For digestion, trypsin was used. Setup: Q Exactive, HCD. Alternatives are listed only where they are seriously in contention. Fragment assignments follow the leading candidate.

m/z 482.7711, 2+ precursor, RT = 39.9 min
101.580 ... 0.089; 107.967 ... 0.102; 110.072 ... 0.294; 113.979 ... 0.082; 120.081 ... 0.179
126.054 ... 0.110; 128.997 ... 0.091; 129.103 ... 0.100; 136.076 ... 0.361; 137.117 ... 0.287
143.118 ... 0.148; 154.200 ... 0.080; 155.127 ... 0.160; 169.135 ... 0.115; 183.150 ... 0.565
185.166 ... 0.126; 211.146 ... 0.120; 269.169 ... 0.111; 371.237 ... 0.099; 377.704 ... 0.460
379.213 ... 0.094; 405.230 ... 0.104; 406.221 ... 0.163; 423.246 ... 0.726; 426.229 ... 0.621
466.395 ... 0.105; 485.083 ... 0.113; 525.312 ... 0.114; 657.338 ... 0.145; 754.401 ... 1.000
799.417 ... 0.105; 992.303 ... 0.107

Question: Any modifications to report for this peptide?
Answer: Yes; a heavy SILAC label on K9.

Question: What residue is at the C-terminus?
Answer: It is lysine (K).

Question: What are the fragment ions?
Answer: {"120.081": "imm(F)", "137.117": "y1-H2O", "155.127": "y1", "183.150": "a2", "211.146": "b2", "269.169": "y2", "377.704": "y7^2", "406.221": "y4-NH3", "423.246": "y4", "426.229": "y8^2", "754.401": "y7"}

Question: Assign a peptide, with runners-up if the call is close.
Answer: LPPSFPGNK[+8.0142]
Confidence: secure
Other possibilities: nothing close

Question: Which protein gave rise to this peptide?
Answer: Epidermal growth factor receptor kinase substrate 8-like protein 2 (EPS8L2, Q9H6S3), residues 575 to 583.

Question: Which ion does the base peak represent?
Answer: Peak m/z 754.401 -> y7: the last 7 residues (PSFPGNK), charge 1+.